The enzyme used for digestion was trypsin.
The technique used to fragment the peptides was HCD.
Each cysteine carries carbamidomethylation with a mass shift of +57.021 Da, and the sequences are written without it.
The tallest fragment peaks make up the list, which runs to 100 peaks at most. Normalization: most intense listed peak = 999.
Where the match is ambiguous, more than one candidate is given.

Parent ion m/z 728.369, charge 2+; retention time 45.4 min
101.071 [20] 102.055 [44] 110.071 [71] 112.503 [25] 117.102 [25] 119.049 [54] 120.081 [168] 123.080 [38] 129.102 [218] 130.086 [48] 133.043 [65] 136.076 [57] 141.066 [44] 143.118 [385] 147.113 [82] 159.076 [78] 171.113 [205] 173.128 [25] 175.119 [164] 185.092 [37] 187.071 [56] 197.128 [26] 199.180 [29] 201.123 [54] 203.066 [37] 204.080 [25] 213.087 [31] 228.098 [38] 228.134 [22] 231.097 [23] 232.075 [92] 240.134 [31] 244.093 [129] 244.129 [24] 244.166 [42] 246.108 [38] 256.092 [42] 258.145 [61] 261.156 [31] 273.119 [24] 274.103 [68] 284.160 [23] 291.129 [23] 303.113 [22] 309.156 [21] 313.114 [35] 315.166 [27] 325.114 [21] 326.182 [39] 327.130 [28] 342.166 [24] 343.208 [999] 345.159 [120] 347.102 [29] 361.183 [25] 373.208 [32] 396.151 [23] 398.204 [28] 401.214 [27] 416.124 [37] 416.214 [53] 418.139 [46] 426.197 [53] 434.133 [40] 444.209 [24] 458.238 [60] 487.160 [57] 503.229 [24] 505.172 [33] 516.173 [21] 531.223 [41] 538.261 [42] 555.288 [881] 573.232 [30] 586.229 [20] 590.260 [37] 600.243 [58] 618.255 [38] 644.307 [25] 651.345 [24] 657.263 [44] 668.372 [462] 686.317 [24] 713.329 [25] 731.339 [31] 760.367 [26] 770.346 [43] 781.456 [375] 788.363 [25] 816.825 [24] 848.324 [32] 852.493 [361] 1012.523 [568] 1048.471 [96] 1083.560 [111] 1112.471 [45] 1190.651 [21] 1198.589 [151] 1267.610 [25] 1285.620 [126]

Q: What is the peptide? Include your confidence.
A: GLSN(+0.98)ACALLPDPAR (very high, 99%)

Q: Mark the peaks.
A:
* 175.119 = y1
* 343.208 = y3
* 458.238 = y4
* 555.288 = y5
* 668.372 = y6
* 781.456 = y7
* 852.493 = y8
* 1012.523 = y9
* 1083.560 = y10
* 1198.589 = y11
* 1285.620 = y12
* 171.113 = b2
* 258.145 = b3
* 444.209 = b5
* 788.363 = b8
* 326.182 = y3-NH3
* 538.261 = y5-NH3
* 651.345 = y6-NH3
* 1267.610 = y12-H2O
* 240.134 = b3-H2O
* 426.197 = b5-H2O
* 586.229 = b6-H2O
* 657.263 = b7-H2O
* 770.346 = b8-H2O
* 143.118 = a2
* 416.214 = a5
* 760.367 = a8
* 159.076 = int(N(+0.98)A-CO)
* 173.128 = int(LS-CO)
* 185.092 = int(PD-CO)
* 187.071 = int(N(+0.98)A)
* 201.123 = int(LS)
* 203.066 = int(SN(+0.98))
* 204.080 = int(AC-CO)
* 213.087 = int(PD)
* 232.075 = int(AC)
* 256.092 = int(SN(+0.98)A-H2O)
* 274.103 = int(SN(+0.98)A)
* 303.113 = int(ACA)
* 345.159 = int(CAL)
* 347.102 = int(N(+0.98)AC)
* 418.139 = int(N(+0.98)ACA)
* 434.133 = int(SN(+0.98)AC)
* 133.043 = C(cam) immonium